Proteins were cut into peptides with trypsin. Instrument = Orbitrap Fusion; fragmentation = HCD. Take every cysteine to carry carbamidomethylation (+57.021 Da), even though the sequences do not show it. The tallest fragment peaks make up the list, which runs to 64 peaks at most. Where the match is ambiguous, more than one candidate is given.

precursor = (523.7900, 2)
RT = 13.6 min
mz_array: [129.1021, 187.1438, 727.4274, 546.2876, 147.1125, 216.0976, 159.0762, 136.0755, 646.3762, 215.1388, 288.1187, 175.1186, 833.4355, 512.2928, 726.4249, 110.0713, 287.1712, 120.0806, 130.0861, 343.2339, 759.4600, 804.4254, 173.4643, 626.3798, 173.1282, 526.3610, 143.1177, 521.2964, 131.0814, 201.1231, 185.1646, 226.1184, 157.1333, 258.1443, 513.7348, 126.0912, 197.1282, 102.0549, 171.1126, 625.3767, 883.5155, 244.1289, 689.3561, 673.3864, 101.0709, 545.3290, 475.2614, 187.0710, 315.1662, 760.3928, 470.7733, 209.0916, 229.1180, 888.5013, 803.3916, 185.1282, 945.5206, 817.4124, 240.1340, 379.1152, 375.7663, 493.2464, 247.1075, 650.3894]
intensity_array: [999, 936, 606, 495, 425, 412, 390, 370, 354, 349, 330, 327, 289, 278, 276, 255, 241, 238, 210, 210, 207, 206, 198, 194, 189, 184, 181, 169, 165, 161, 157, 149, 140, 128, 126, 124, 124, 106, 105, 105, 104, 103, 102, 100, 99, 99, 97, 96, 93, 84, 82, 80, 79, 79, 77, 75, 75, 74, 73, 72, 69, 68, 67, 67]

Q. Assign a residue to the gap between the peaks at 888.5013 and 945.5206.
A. The peaks are 57.0193 apart, matching glycine (G) with residue mass 57.0215.

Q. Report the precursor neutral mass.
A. 1045.565 Da, obtained as 2 × (m/z − 1.00728).

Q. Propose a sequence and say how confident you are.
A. TGEITTTPVK (confidence 99%)

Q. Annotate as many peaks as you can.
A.
147.1125	y1
343.2339	y3
545.3290	y5
646.3762	y6
759.4600	y7
888.5013	y8
945.5206	y9
159.0762	b2
288.1187	b3
129.1021	y1-H2O
130.0861	y1-NH3
131.0814	a2
102.0549	immonium E

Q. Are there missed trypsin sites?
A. No missed sites.

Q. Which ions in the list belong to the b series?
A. b2 and b3.